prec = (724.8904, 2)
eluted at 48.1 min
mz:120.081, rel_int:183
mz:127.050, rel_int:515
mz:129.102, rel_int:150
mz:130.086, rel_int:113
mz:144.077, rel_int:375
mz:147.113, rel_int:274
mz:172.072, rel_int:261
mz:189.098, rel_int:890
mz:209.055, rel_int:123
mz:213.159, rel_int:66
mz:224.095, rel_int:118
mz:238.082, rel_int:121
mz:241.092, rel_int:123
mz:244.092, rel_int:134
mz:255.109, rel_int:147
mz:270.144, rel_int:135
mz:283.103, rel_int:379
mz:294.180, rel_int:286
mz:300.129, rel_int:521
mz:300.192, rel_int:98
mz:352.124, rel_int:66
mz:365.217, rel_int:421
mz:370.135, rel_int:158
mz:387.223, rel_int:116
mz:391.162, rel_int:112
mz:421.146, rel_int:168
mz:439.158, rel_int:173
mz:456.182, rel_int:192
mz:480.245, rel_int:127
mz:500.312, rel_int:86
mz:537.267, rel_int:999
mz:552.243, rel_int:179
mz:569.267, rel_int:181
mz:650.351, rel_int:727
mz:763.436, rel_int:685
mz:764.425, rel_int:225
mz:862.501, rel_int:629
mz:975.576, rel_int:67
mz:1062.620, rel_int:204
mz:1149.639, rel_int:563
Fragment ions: imm(F) 120.08 | y_1-H2O 129.10 | y_1-NH3 130.09 | a_1 144.08 | y_1 147.11 | b_1 172.07 | internal-LV 213.16 | internal-GDA 244.09 | b_2-NH3 283.10 | y_2 294.18 | b_2 300.13 | internal-SLV 300.19 | y_3 365.22 | b_3-NH3 370.14 | internal-SSLV 387.22 | internal-GDAF 391.16 | b_4-H2O 456.18 | y_4 480.25 | y_5 537.27 | b_5-H2O 569.27 | y_6 650.35 | y_7 763.44 | y_8 862.50 | y_9 975.58 | y_10 1062.62 | y_11 1149.64
Top candidate: [+57.0215]-NQSSLVLIGDAFK - 0.85
PTMs: carbamidomethylation on the N-terminus
Monoisotopic mass: 1447.7671 Da
Cleavages seen: 12 of 12
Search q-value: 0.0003
Taxon: Mus musculus
Order not shown by the fragments: none

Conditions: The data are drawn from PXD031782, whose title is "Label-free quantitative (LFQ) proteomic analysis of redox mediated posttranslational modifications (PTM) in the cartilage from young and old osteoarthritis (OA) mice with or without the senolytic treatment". Organism(s): Mus musculus. Protein cleavage by trypsin. For these measurements the instrument was Q Exactive HF.